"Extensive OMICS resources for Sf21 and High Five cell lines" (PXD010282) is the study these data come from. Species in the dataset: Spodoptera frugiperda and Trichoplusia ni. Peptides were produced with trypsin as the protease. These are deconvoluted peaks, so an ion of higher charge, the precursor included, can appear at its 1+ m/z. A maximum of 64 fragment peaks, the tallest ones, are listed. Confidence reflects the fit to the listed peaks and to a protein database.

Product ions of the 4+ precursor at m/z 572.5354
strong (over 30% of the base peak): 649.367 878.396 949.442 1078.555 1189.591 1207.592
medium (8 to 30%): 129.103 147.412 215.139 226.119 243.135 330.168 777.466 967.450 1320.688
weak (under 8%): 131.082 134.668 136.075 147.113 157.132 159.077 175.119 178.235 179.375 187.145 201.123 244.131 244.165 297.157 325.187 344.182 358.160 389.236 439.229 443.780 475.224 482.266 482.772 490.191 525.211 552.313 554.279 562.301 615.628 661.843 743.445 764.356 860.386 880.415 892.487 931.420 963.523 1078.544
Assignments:
175.119  y1 +R
439.229  y3 +TY
552.313  y4 +L
649.367  y5 +P
325.187  y5^2
777.466  y6 +K
389.236  y6^2
892.487  y7 +D
963.523  y8 +A
482.266  y8^2
1078.555  y9 +D
1207.592  y10 +E
1320.688  y11 +L
615.628  y16^3
330.168  b3 +ESL
967.450  b9
1189.591  y10-H2O
562.301  b5-H2O
764.356  b7-H2O
878.396  b8-H2O
949.442  b9-H2O
475.224  b9-H2O^2
187.145  internal LT-CO
201.123  internal SL
215.139  internal LT
243.135  internal LE
244.131  internal DK
358.160  internal LED
136.075  immonium Y
482.772  y8^2+i
Candidates, best first:
1. ESLIHDSNALEDADKPLTYR | confident
Molecular formula: C98H155N27O36
Precursor error: -0.1 ppm
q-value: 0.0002
Protein match: KAT8 regulatory NSL complex subunit 1 (LOC113505753, A0A7E5WU47)
Residues: 11-30
Protein's organism: Trichoplusia ni
Measured neutral mass: 2286.112 Da
Order taken from the database: E1-L3, H5-A9, T18-Y19